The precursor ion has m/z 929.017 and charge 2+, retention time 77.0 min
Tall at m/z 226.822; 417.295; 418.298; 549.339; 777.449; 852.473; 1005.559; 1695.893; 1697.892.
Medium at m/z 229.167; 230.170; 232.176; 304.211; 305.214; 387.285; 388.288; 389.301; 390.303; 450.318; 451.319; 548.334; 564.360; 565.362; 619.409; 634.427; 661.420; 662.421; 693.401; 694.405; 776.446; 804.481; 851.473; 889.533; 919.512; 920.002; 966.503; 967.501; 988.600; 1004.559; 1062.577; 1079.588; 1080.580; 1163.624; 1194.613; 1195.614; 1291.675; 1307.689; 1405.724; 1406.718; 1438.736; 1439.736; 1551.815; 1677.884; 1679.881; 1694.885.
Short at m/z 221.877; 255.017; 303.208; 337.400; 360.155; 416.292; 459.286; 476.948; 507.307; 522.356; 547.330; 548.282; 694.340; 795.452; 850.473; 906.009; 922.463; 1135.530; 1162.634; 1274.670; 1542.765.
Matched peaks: 305.214 [cleaved tag] | 390.303 [a1] | 418.298 [b1] | 451.319 [y1] | 548.334 [y2-NH3] | 549.339 [b2] | 565.362 [y2] | 634.427 [a3] | 662.421 [b3] | 694.405 [y3] | 777.449 [b4] | 795.452 [y4] | 852.473 [y5] | 967.501 [y6] | 1005.559 [b6] | 1062.577 [b7] | 1080.580 [y7] | 1163.624 [b8] | 1195.614 [y8] | 1274.670 [b9-H2O] | 1291.675 [y9-NH3] | 1406.718 [b10] | 1439.736 [y10]
Interpretation: [TMTpro]-IMIDLDGTENK[TMTpro]
ID confidence: 99%
Not ruled out: nothing close

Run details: Digest: trypsin. Measurements were performed with Orbitrap Fusion Lumos as the instrument.